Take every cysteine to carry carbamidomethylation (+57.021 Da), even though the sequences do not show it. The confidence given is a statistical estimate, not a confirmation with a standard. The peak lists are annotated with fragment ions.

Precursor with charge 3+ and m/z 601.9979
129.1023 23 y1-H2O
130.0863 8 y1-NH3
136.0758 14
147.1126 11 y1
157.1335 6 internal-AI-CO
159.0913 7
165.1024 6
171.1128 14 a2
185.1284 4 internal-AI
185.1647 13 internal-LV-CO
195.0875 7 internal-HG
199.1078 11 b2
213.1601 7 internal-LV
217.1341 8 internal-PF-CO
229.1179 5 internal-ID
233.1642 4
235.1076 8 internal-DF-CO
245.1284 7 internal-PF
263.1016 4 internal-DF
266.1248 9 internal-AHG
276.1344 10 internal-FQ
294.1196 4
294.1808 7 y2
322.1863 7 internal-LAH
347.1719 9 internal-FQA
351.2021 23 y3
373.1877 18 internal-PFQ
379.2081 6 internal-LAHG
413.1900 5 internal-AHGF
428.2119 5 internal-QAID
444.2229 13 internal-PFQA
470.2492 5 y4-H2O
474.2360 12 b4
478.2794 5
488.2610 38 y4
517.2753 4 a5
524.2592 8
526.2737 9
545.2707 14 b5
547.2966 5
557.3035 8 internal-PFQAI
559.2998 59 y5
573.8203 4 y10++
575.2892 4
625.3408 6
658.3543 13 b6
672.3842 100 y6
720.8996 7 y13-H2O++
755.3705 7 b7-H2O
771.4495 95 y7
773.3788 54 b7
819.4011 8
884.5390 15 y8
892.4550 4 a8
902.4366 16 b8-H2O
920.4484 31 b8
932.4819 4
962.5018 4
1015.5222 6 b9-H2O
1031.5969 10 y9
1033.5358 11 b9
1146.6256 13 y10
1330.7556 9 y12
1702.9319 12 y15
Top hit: TPFQAIDFLVLAHGFK (0.99)
PTMs: none | Molecular formula: C88H130N20O21 | Monoisotopic mass: 1802.9719 Da | Precursor mass error: -0.0 ppm | Share of listed intensity explained: 90% | Observed mass: 1802.972 Da | Stretches of unproven order: F3-Q4

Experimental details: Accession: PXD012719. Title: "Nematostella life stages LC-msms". Material from Nematostella vectensis was analysed. The peptides result from digestion with trypsin. The measurements were made on Q Exactive. Where isotope peaks gave a fragment's charge, it was converted to its singly charged m/z.